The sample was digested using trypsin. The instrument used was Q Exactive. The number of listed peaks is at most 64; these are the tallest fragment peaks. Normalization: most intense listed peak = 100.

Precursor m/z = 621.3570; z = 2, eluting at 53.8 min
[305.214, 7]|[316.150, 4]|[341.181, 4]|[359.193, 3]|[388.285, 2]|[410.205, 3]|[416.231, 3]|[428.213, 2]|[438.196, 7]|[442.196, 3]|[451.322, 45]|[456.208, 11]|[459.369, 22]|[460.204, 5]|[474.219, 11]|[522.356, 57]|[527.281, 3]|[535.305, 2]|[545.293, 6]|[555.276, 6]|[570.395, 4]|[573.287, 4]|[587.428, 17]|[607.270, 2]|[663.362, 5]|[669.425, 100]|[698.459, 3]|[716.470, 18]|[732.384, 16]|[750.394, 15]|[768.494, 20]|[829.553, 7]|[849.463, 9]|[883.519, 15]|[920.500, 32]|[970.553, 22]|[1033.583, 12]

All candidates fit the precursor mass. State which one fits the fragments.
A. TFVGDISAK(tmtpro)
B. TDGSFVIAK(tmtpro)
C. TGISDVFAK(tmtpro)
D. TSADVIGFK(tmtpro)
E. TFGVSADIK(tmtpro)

C, sequence TGISDVFAK(tmtpro).

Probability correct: 99%
Ion assignments:
669.425 → y3
522.356 → y2
451.322 → y1
970.553 → y6
768.494 → y4
883.519 → y5
474.219 → b5
456.208 → b5-H2O
305.214 → cleaved tag
555.276 → b6-H2O
545.293 → a6
341.181 → b4-H2O
573.287 → b6
316.150 → internal ISD
359.193 → b4